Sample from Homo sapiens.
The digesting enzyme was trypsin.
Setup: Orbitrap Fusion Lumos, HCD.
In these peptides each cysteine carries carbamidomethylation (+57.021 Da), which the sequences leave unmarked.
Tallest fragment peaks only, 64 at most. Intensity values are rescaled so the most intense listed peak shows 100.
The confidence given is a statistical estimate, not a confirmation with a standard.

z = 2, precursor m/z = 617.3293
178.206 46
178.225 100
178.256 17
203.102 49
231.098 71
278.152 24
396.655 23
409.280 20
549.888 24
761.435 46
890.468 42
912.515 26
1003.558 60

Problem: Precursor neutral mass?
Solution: With 1.00728 as the proton mass, (m/z − 1.00728) × 2 = 1232.644 Da.

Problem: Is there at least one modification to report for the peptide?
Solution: Yes, it has a diglycine remnant of ubiquitin on K5.

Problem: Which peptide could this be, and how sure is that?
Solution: TEIEK(gg)LQMK
Match confidence: 98%
Other candidates: nothing close

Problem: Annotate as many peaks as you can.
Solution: 231.098 b2+, 1003.558 y7+, 203.102 a2+, 761.435 y5+, 890.468 y6+, 278.152 y2+